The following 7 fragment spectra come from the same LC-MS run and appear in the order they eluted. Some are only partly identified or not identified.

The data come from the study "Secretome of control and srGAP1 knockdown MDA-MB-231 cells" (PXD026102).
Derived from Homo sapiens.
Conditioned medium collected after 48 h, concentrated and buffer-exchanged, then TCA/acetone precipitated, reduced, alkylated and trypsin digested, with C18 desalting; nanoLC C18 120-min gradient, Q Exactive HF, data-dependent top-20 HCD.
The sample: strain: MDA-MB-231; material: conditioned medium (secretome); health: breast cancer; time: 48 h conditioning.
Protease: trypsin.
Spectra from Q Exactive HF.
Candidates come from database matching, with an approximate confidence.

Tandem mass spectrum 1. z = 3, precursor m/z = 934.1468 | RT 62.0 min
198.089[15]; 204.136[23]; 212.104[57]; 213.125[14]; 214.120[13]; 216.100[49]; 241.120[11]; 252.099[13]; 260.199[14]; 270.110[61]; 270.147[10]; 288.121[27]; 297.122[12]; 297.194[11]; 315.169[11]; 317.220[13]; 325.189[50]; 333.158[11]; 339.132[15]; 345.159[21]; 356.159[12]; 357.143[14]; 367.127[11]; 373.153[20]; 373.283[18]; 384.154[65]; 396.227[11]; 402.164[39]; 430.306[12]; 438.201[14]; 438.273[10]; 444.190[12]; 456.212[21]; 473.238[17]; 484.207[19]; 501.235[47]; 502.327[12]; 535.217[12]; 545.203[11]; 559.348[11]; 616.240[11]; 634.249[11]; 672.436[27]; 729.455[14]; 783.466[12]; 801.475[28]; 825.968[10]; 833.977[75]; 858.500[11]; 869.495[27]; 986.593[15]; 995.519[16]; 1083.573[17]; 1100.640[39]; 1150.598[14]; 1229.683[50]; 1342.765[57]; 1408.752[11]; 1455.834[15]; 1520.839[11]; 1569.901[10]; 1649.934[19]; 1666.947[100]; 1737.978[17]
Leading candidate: DATNVGDEGGFAPNILENK(cam)EGLELLK
Assignment confidence: unlikely
Alternative assignments: DATNVGDEGGFAPNILENKEGLELLK(cam) [unlikely]; DATNVGDEGGFAPNILENKEGLE(cam)LLK [unlikely]
Annotation (top candidate):
198.089[15] "int. TN-H2O"; 204.136[23] "n/a"; 212.104[57] "int. PN"; 213.125[14] "n/a"; 214.120[13] "int. NV"; 216.100[49] "int. TN"; 241.120[11] "n/a"; 252.099[13] "n/a"; 260.199[14] "y2"; 270.110[61] "b3-H2O"; 270.147[10] "n/a"; 288.121[27] "b3"; 297.122[12] "n/a"; 297.194[11] "n/a"; 315.169[11] "int. K(cam)E"; 317.220[13] "n/a"; 325.189[50] "int. PNI"; 333.158[11] "int. GGFA"; 339.132[15] "n/a"; 345.159[21] "n/a"; 356.159[12] "n/a"; 357.143[14] "n/a"; 367.127[11] "n/a"; 373.153[20] "n/a"; 373.283[18] "y3"; 384.154[65] "b4-H2O"; 396.227[11] "int. APNI"; 402.164[39] "b4"; 430.306[12] "n/a"; 438.201[14] "n/a"; 438.273[10] "int. PNIL"; 444.190[12] "n/a"; 456.212[21] "n/a"; 473.238[17] "a5"; 484.207[19] "b5-NH3"; 501.235[47] "b5"; 502.327[12] "y4"; 535.217[12] "n/a"; 545.203[11] "n/a"; 559.348[11] "n/a"; 616.240[11] "n/a"; 634.249[11] "n/a"; 672.436[27] "y6"; 729.455[14] "n/a"; 783.466[12] "y7-H2O"; 801.475[28] "y7"; 825.968[10] "n/a"; 833.977[75] "y14^2"; 858.500[11] "n/a"; 869.495[27] "y15^2"; 986.593[15] "y8"; 995.519[16] "n/a"; 1083.573[17] "n/a"; 1100.640[39] "y9"; 1150.598[14] "y21^2"; 1229.683[50] "y10"; 1342.765[57] "y11"; 1408.752[11] "n/a"; 1455.834[15] "n/a"; 1520.839[11] "n/a"; 1569.901[10] "y13"; 1649.934[19] "y14-NH3"; 1666.947[100] "y14"; 1737.978[17] "y15"

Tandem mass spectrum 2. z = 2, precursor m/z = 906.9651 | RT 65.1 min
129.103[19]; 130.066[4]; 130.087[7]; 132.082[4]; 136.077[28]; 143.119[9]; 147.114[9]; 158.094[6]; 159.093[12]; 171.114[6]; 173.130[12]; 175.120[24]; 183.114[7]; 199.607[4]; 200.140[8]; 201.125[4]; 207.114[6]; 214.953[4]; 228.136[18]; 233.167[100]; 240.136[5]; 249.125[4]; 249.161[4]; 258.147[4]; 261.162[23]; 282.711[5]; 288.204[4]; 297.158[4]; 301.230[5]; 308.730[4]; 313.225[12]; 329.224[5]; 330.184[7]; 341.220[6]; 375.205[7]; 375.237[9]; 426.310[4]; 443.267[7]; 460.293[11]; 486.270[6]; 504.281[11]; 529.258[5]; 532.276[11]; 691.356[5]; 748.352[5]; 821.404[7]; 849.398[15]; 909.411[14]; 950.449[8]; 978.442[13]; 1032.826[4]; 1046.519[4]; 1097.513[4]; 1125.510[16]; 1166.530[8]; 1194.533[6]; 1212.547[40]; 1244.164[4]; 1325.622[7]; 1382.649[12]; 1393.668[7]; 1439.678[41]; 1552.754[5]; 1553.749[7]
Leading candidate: LFIGGLSFETT(fo)DESLR
Assignment confidence: likely
Annotation:
129.103[19] "n/a"; 130.066[4] "n/a"; 130.087[7] "n/a"; 132.082[4] "n/a"; 136.077[28] "n/a"; 143.119[9] "int. IG-CO"; 147.114[9] "n/a"; 158.094[6] "y1-NH3"; 159.093[12] "n/a"; 171.114[6] "int. IG"; 173.130[12] "int. LS-CO"; 175.120[24] "y1"; 183.114[7] "int. LS-H2O"; 199.607[4] "n/a"; 200.140[8] "n/a"; 201.125[4] "int. LS"; 207.114[6] "n/a"; 214.953[4] "n/a"; 228.136[18] "int. IGG"; 233.167[100] "a2"; 240.136[5] "int. GLS-H2O"; 249.125[4] "n/a"; 249.161[4] "n/a"; 258.147[4] "int. GLS"; 261.162[23] "b2"; 282.711[5] "n/a"; 288.204[4] "y2"; 297.158[4] "n/a"; 301.230[5] "n/a"; 308.730[4] "n/a"; 313.225[12] "n/a"; 329.224[5] "n/a"; 330.184[7] "n/a"; 341.220[6] "int. IGGL"; 375.205[7] "int. FIGG"; 375.237[9] "y3"; 426.310[4] "n/a"; 443.267[7] "n/a"; 460.293[11] "n/a"; 486.270[6] "y4-H2O"; 504.281[11] "y4"; 529.258[5] "n/a"; 532.276[11] "n/a"; 691.356[5] "n/a"; 748.352[5] "y6"; 821.404[7] "n/a"; 849.398[15] "y7"; 909.411[14] "n/a"; 950.449[8] "n/a"; 978.442[13] "y8"; 1032.826[4] "n/a"; 1046.519[4] "n/a"; 1097.513[4] "n/a"; 1125.510[16] "y9"; 1166.530[8] "n/a"; 1194.533[6] "y10-H2O"; 1212.547[40] "y10"; 1244.164[4] "n/a"; 1325.622[7] "y11"; 1382.649[12] "y12"; 1393.668[7] "n/a"; 1439.678[41] "y13"; 1552.754[5] "y14"; 1553.749[7] "y14+i"

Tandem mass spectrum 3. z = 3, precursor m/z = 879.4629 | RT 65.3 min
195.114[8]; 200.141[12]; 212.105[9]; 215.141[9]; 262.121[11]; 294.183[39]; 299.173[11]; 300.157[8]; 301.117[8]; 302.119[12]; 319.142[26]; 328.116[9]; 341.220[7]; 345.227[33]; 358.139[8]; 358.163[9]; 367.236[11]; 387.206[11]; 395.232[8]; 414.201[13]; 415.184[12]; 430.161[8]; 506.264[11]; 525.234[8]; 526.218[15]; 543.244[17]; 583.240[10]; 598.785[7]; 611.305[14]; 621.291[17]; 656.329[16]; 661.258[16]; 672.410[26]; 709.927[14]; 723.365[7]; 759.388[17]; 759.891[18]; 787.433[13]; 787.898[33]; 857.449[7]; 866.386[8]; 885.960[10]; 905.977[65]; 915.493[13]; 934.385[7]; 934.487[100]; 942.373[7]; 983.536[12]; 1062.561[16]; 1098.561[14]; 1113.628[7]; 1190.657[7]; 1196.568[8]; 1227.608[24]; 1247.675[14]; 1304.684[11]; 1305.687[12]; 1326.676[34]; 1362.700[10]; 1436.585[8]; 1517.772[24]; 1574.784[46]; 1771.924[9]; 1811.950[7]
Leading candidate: no confident match

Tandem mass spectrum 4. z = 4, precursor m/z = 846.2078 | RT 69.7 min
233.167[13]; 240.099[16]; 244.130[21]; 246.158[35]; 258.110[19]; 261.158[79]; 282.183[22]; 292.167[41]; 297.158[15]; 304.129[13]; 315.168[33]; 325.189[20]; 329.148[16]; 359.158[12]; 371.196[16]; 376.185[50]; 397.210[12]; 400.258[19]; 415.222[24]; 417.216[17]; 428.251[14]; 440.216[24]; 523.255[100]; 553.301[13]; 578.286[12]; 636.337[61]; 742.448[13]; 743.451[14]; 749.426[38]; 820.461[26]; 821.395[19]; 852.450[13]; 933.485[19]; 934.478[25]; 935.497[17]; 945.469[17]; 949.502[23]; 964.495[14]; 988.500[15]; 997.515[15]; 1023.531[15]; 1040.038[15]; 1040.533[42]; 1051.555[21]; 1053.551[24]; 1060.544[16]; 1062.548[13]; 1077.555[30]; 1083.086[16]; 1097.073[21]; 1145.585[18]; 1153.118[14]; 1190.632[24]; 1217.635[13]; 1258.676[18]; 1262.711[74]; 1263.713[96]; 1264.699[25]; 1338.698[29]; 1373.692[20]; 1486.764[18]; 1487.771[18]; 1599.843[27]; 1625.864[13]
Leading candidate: SIVDYKPNLDLLEQQH(cam)QLIQEALIFDNK
Assignment confidence: likely
Alternative assignments: SIVDYKPNLDLLE(cam)QQHQLIQEALIFDNK [unlikely]
Annotation (top candidate):
233.167[13] "n/a"; 240.099[16] "int. EQ-H2O"; 244.130[21] "y2-NH3"; 246.158[35] "n/a"; 258.110[19] "int. EQ"; 261.158[79] "y2"; 282.183[22] "b3-H2O"; 292.167[41] "int. YK"; 297.158[15] "n/a"; 304.129[13] "n/a"; 315.168[33] "n/a"; 325.189[20] "int. PNL"; 329.148[16] "int. QEA"; 359.158[12] "y3-NH3"; 371.196[16] "int. LEQ"; 376.185[50] "y3"; 397.210[12] "b4-H2O"; 400.258[19] "n/a"; 415.222[24] "b4"; 417.216[17] "n/a"; 428.251[14] "n/a"; 440.216[24] "int. PNLD"; 523.255[100] "y4"; 553.301[13] "int. PNLDL"; 578.286[12] "b5"; 636.337[61] "y5"; 742.448[13] "n/a"; 743.451[14] "n/a"; 749.426[38] "y6"; 820.461[26] "y7"; 821.395[19] "n/a"; 852.450[13] "n/a"; 933.485[19] "n/a"; 934.478[25] "n/a"; 935.497[17] "y23^3"; 945.469[17] "n/a"; 949.502[23] "y8"; 964.495[14] "n/a"; 988.500[15] "n/a"; 997.515[15] "y16-NH3^2"; 1023.531[15] "n/a"; 1040.038[15] "b17^2"; 1040.533[42] "n/a"; 1051.555[21] "n/a"; 1053.551[24] "y17-H2O^2"; 1060.544[16] "y9-NH3"; 1062.548[13] "y17^2"; 1077.555[30] "y9"; 1083.086[16] "n/a"; 1097.073[21] "n/a"; 1145.585[18] "b10"; 1153.118[14] "b19^2"; 1190.632[24] "y10"; 1217.635[13] "n/a"; 1258.676[18] "b11"; 1262.711[74] "n/a"; 1263.713[96] "n/a"; 1264.699[25] "n/a"; 1338.698[29] "y22^2"; 1373.692[20] "n/a"; 1486.764[18] "n/a"; 1487.771[18] "n/a"; 1599.843[27] "n/a"; 1625.864[13] "y13"

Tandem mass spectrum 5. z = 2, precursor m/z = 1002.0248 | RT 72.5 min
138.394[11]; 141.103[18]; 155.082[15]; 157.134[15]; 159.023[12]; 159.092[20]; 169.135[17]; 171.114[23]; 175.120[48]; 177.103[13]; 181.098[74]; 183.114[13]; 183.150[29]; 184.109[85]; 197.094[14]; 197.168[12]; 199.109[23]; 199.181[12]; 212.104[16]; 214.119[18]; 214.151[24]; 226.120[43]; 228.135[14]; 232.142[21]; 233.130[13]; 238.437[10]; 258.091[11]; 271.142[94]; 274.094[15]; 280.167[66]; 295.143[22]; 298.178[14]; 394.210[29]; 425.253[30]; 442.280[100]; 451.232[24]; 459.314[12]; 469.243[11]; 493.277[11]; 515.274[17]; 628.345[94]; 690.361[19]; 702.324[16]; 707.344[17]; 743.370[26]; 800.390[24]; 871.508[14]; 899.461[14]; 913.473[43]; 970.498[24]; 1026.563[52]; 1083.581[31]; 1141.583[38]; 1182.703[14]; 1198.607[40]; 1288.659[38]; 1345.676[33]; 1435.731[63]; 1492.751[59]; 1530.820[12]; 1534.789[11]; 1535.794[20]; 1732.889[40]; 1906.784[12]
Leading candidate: none found

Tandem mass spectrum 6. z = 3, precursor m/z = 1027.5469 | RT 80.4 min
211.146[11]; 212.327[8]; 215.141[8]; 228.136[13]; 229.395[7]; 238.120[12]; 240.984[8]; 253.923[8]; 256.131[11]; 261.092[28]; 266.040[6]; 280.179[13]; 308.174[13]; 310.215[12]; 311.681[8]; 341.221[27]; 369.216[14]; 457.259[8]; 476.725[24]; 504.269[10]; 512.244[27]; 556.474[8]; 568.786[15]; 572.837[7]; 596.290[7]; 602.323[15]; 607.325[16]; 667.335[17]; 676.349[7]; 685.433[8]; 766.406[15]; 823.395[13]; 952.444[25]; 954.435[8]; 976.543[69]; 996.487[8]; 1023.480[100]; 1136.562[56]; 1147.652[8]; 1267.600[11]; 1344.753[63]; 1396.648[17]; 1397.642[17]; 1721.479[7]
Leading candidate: H(cam)LEGLSEEAIMELNLPTGIPIVYELDK
Assignment confidence: possible
Alternative assignments: (cam)-HLEGLSEEAIMELNLPTGIPIVYELDK [unlikely]
Annotation (top candidate):
211.146[11] "int. LP"; 212.327[8] "n/a"; 215.141[8] "n/a"; 228.136[13] "int. LN"; 229.395[7] "n/a"; 238.120[12] "int. PTG-H2O"; 240.984[8] "n/a"; 253.923[8] "n/a"; 256.131[11] "int. PTG"; 261.092[28] "int. ME"; 266.040[6] "n/a"; 280.179[13] "a2"; 308.174[13] "b2"; 310.215[12] "int. PIV"; 311.681[8] "n/a"; 341.221[27] "int. LNL"; 369.216[14] "int. LPTG"; 457.259[8] "n/a"; 476.725[24] "b8^2"; 504.269[10] "y4"; 512.244[27] "b9^2"; 556.474[8] "n/a"; 568.786[15] "b10^2"; 572.837[7] "n/a"; 596.290[7] "n/a"; 602.323[15] "int. PIVYE"; 607.325[16] "b5"; 667.335[17] "y5"; 676.349[7] "b6-H2O"; 685.433[8] "n/a"; 766.406[15] "y6"; 823.395[13] "b7"; 952.444[25] "b8"; 954.435[8] "n/a"; 976.543[69] "y8"; 996.487[8] "b18^2"; 1023.480[100] "b9"; 1136.562[56] "b10"; 1147.652[8] "n/a"; 1267.600[11] "b11"; 1344.753[63] "y12"; 1396.648[17] "b12"; 1397.642[17] "b12+i"; 1721.479[7] "n/a"

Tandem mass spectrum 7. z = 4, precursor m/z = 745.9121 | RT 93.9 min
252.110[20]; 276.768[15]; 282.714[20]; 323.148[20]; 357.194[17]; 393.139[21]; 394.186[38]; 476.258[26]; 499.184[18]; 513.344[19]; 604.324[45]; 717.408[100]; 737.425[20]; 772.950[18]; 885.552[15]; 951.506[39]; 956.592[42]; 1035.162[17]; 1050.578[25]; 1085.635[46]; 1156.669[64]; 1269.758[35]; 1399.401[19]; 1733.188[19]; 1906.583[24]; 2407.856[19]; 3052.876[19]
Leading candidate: (cam)-GHAAPILYAVWAEAGFLAEAELLNLRK
Assignment confidence: possible
Alternative assignments: GH(cam)AAPILYAVWAEAGFLAEAELLNLRK [unlikely]
Annotation (top candidate):
252.110[20] "b2"; 276.768[15] "n/a"; 282.714[20] "n/a"; 323.148[20] "b3"; 357.194[17] "int. AVW"; 393.139[21] "n/a"; 394.186[38] "b4"; 476.258[26] "b9^2"; 499.184[18] "n/a"; 513.344[19] "n/a"; 604.324[45] "b6"; 717.408[100] "b7"; 737.425[20] "y13^2"; 772.950[18] "y14^2"; 885.552[15] "y7"; 951.506[39] "b9"; 956.592[42] "y8"; 1035.162[17] "n/a"; 1050.578[25] "b10"; 1085.635[46] "y9"; 1156.669[64] "y10"; 1269.758[35] "y11"; 1399.401[19] "n/a"; 1733.188[19] "n/a"; 1906.583[24] "n/a"; 2407.856[19] "n/a"; 3052.876[19] "n/a"